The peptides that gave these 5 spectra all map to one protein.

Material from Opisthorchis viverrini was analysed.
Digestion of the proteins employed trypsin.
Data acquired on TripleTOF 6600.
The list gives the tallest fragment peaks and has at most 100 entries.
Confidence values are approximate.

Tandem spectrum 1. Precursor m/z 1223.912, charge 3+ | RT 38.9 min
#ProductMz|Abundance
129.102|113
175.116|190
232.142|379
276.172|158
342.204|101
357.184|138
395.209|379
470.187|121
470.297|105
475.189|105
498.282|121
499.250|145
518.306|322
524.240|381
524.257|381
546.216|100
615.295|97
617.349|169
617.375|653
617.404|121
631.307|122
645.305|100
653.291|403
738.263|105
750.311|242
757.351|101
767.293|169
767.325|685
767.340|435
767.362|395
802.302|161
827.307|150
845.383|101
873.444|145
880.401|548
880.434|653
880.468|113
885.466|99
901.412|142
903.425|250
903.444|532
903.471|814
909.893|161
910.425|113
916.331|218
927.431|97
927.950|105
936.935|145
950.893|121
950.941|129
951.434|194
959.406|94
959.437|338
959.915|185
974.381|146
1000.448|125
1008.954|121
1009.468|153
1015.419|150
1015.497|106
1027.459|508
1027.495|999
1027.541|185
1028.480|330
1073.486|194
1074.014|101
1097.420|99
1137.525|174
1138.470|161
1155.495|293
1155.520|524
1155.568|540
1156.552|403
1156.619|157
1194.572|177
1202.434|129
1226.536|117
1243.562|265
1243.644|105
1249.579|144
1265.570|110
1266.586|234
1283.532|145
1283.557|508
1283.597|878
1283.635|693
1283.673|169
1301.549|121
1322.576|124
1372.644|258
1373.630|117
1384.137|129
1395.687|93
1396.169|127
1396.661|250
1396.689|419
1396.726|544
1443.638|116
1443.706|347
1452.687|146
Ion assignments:
1027.495,y8
1283.597,y10
767.325,y6
617.375,b5
880.401,y7
903.444,b9
1155.520,y9
1396.689,y11
653.291,y5
524.240,y4
395.209,y3
232.142,y2
1443.706,b26-NH3^2+
959.437,b18^2+
518.306,b4
1372.644,b13
750.311,y6-NH3
1266.586,y10-NH3
1073.486,b20^2+
175.116,y1
1137.525,b21^2+
909.893,b17^2+
276.172,b2
1009.468,y8-H2O
499.250,int. EQLQ
1249.579,b23-NH3^2+
950.941,b18-NH3^2+
1384.137,y23^2+
1000.448,b19-NH3^2+
470.187,int. PNEE
1008.954,b19^2+
1265.570,y10-H2O
470.297,int. KELV
342.204,int. ELV
Matches:
* FKELVGGGDPNEEAM[Oxidation]NNVVEQLQQFLNEEYGR	confident

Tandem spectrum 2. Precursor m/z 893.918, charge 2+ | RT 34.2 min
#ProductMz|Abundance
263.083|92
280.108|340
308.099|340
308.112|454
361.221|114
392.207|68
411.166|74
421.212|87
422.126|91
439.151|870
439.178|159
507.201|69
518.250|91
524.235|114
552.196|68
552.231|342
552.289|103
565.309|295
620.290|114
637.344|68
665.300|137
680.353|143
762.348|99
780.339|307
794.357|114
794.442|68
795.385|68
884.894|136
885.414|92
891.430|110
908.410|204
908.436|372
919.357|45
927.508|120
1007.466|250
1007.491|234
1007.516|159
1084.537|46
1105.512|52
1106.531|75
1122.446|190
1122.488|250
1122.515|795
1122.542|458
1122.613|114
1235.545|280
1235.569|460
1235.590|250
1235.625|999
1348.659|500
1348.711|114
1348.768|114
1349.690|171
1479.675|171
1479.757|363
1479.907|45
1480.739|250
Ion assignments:
439.151,b3
1122.515,y10
308.112,b2
552.231,b4
280.108,a2
780.339,b6
565.309,y5
1235.590,y11
1007.491,y9
908.410,y8
884.894,parent-H2O^2+
524.235,a4
361.221,y3
1348.711,y12
885.414,parent-NH3^2+
1105.512,y10-NH3
Matches:
* C[Carbamidomethyl]FMLLDVNNDGFVSR	confident

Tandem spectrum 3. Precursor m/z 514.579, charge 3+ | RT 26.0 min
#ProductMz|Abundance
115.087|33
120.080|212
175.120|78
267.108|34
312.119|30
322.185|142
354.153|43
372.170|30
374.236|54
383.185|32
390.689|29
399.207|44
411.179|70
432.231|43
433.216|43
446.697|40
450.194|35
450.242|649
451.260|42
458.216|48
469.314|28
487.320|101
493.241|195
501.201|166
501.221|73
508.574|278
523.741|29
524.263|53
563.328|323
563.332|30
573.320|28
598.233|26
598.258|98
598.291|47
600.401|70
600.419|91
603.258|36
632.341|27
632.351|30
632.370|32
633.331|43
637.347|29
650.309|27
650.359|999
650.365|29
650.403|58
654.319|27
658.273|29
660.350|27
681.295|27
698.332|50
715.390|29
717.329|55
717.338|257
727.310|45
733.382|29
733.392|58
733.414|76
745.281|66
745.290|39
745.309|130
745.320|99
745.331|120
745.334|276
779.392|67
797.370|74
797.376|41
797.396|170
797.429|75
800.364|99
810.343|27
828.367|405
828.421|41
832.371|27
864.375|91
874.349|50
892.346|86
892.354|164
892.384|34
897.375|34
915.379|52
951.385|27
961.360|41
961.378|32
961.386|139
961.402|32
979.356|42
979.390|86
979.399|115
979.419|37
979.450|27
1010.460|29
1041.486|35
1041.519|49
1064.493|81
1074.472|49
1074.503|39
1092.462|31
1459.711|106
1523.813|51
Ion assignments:
450.242,y3
828.367,b7-CH4SO
508.574,parent-H2O^3+
717.338,a6
120.080,immonium F
797.396,y6
501.201,b4
892.354,b7
322.185,y2
961.386,b8-H2O
745.331,b6
979.399,b8
598.258,b5
864.375,a7
1064.493,a9
175.120,y1
779.392,y6-H2O
874.349,b7-H2O
1074.472,b9-H2O
1041.519,y8
727.310,b6-H2O
399.207,y6^2+
633.331,y5-NH3
433.216,y3-NH3
354.153,b3-H2O
1092.462,b9
372.170,b3
632.351,y5-H2O
563.332,y4
650.365,y5
390.689,y6-NH3^2+
654.319,y10^2+
Matches:
* FSHEPFM[Oxidation]SLQFR	confident

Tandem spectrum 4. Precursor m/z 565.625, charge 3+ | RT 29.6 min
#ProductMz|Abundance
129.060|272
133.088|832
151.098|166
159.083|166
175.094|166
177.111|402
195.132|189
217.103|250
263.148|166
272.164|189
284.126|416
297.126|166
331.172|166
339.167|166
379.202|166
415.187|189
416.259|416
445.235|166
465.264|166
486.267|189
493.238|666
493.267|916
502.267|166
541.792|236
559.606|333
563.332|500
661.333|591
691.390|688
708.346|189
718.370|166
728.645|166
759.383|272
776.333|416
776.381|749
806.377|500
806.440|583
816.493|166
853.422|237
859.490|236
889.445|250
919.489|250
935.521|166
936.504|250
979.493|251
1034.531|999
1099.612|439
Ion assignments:
1034.531,y8
776.381,b7
691.390,y5
661.333,b6
563.332,y4
416.259,y3
889.445,b8
919.489,y7
331.172,b6^2+
379.202,b3
445.235,b8^2+
Matches:
* HQLNPADIDQFLQR	confident

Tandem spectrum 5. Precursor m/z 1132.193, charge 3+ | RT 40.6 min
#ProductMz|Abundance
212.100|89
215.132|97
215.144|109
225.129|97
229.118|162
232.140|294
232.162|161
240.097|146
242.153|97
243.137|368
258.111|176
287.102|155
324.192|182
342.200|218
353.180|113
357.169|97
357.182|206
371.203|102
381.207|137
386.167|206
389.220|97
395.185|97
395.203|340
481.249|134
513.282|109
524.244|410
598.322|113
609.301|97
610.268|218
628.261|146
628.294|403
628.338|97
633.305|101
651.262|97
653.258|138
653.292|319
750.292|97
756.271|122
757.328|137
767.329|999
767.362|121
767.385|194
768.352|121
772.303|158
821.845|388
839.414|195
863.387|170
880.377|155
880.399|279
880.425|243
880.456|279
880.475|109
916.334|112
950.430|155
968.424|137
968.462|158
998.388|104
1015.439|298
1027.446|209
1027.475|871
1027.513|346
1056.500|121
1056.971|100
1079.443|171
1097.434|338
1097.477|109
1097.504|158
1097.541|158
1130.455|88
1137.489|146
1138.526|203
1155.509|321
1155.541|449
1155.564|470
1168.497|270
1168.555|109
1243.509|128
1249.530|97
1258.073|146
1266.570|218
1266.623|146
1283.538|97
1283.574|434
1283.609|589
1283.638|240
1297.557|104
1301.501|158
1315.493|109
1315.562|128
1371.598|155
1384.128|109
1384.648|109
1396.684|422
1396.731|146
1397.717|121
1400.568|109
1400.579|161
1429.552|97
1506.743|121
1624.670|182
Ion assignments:
767.329,y6
1027.475,y8
1283.609,y10
1155.541,y9
1396.684,y11
524.244,y4
628.294,b7
243.137,b2
395.203,y3
653.292,y5
232.140,y2
1168.497,b12
880.425,y7
342.200,b3
1266.570,y10-NH3
1138.526,y9-NH3
324.192,b3-H2O
1624.670,b16-H2O
1079.443,b11-H2O
863.387,y7-NH3
229.118,int. VE
950.430,b10-H2O
381.207,b4-H2O
968.424,b10
1315.562,b13
1506.743,y12-H2O
1097.477,b11
1384.128,y23^2+
1297.557,b13-H2O
633.305,y10-H2O^2+
389.220,int. QFL
750.292,y6-NH3
Matches:
* ELVGGGDPNEEAM[Oxidation]NNVVEQLQQFLNEEYGR	confident

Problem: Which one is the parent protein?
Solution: EF hand (X801_02607, A0A1S8X4V2).

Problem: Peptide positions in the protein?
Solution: CFMLLDVNNDGFVSR (17-31), HQLNPADIDQFLQR (41-54), FKELVGGGDPNEEAMNNVVEQLQQFLNEEYGR (123-154), ELVGGGDPNEEAMNNVVEQLQQFLNEEYGR (125-154), FSHEPFMSLQFR (169-180).

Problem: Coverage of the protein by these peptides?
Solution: That is 73 of 195 residues, so 37%.